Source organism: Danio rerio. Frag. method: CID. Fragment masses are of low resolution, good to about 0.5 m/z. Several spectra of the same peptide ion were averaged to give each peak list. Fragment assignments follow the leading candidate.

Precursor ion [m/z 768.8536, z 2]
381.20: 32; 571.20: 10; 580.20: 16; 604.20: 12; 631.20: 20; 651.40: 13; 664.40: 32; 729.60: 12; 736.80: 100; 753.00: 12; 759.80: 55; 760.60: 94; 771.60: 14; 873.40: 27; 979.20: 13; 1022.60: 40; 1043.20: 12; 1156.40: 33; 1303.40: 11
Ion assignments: 381.20 y3 +FSK, 664.40 y6 +VAI, 1022.60 y10, 580.20 y11(2+) +H, 631.20 y12(2+) +T, 873.40 b8, 1043.20 b10 +VA, 1156.40 b11 +I, 1303.40 b12 +F, 571.20 y11-H2O(2+), 759.80 precursor-H2O(2+)
Peptide matches: {"M(ox)ETHGGEDVAIFSK": "99%"}
Chemical formula: C65H101N17O24S | Calculated monoisotopic mass: 1535.6926 Da | Explained intensity: 52% | Backbone bonds with an ion: 7 of 13